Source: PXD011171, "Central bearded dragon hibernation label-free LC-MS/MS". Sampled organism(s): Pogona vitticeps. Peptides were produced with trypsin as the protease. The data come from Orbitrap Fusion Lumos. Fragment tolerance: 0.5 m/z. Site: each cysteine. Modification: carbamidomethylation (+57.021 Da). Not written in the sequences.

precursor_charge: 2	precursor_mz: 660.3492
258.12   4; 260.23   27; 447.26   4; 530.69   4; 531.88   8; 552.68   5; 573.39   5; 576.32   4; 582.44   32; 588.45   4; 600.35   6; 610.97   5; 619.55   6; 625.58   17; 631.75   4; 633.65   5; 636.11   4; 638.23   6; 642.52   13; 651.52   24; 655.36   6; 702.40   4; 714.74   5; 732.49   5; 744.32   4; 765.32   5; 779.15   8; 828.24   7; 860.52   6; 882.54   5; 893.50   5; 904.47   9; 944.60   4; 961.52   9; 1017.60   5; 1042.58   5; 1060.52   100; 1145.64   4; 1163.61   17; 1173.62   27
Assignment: GVTTTQRGGSDLK, probability 99%
Elemental formula: C53H94N18O21 | Mass error: -0.2 ppm | Matched intensity: 66% | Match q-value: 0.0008 | Protein: Fibrinogen alpha chain (FGA, A0A6J0SKZ0) | Position in protein: 304-316 | Taxon: Pogona vitticeps | Measured neutral mass: 1318.684 Da | Order not fixed by the main ion series: G1-V2, G8-D11
Fragment ions: 258.12 [b3+], 260.23 [y2+], 531.88 [y10++], 576.32 [y6+], 582.44 [y11++], 588.45 [b6+], 651.52 [precursor-H2O++], 732.49 [y7+], 744.32 [b7+], 860.52 [y8+], 944.60 [y9-NH3+], 961.52 [y9+], 1042.58 [b11-H2O+], 1060.52 [b11+], 1163.61 [y11+], 1173.62 [b12+]